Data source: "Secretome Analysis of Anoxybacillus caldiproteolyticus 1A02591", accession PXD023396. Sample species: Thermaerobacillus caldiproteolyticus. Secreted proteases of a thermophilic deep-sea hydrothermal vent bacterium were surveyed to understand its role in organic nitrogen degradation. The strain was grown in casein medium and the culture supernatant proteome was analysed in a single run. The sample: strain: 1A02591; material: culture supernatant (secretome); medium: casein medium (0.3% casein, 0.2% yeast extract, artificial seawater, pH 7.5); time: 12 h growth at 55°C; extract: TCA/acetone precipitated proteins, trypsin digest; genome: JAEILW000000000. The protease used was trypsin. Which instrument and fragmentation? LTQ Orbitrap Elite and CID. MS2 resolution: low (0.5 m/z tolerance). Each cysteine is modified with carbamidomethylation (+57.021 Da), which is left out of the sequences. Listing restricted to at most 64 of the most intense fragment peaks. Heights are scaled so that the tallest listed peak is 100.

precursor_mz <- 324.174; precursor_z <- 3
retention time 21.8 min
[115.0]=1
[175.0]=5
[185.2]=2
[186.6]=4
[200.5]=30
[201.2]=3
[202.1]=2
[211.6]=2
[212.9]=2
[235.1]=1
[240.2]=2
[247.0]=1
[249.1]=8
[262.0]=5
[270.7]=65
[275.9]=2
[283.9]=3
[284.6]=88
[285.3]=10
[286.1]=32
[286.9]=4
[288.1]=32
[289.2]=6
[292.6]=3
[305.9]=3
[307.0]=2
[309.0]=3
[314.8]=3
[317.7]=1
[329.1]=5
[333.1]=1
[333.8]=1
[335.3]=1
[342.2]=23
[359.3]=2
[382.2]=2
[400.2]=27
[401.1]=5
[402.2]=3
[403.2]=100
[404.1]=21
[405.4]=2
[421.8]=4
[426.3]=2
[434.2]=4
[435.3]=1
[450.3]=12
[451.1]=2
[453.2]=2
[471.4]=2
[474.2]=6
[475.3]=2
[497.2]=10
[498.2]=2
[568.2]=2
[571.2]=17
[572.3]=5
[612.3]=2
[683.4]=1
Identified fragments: 175.0 (y1 +R); 288.1 (y2 +I); 403.2 (y3 +D); 474.2 (y4 +A); 571.2 (y5 +P); 286.1 (y5^2+); 421.8 (y7^2+ +RD); 450.3 (y8^2+ +G); 400.2 (b4); 200.5 (b4^2+); 497.2 (b5 +P); 249.1 (b5^2+); 568.2 (b6 +A); 284.6 (b6^2+); 342.2 (b7^2+ +D); 401.1 (b4 13C); 404.1 (y3 13C); 475.3 (y4 13C); 498.2 (b5 13C); 572.3 (y5 13C)
Candidates, best first:
* AGRDPADIR: 99%
Modified residues: none; Calculated mass: 969.4992 Da; Share of listed intensity explained: 72%; Backbone bonds with an ion: 7 of 8; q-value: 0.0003